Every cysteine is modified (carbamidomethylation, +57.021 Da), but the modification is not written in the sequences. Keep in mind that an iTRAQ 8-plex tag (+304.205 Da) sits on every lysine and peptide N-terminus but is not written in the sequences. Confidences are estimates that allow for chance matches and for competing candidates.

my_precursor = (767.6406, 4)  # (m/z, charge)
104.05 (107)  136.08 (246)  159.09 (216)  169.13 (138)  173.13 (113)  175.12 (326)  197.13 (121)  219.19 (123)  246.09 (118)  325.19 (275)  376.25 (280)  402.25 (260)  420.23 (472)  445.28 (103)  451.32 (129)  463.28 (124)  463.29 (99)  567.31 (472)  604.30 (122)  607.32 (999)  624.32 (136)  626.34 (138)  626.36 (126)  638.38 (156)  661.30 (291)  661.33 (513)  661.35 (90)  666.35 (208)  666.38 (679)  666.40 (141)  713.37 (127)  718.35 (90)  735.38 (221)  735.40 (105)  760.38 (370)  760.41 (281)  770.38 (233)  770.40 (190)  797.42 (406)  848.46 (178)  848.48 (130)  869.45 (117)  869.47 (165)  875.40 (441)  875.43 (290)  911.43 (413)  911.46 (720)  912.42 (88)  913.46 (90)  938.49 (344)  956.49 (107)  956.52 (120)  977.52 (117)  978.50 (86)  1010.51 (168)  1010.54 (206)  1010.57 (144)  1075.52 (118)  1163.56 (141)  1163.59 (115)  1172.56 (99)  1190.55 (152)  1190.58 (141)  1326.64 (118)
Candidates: {"ASYSGVSLFSNPVQYWEIQPSTFR": 0.99}
Mods: only the fixed ones | Intensity explained: 32% | Bond coverage: 14 of 23 | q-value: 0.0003 | Protein: Decorin (DCN, A0ABI7XAI6) | Position in protein: 323-346 | Taxon: Felis catus | Neutral mass: 3066.533 Da | Residues the ladder does not order: L8-Q14, P20-F23
Fragment annotation: 607.32 (y5), 938.49 (b7-H2O), 175.12 (y1), 376.25 (b1), 325.19 (internal PVQ), 136.08 (immonium Y), 735.38 (y6), 159.09 (immonium W), 770.40 (b5), 848.46 (y7), 869.47 (b6), 626.34 (b3), 713.37 (b4), 463.28 (b2), 1326.64 (y10), 977.52 (y8), 1163.59 (y9), 956.49 (b7), 445.28 (b2-H2O), 718.35 (y6-NH3)

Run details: The sample is from Felis catus. Sample details: time: 7 days post-infection. The protein sample was treated with trypsin for digestion. The spectra were recorded on TripleTOF 5600.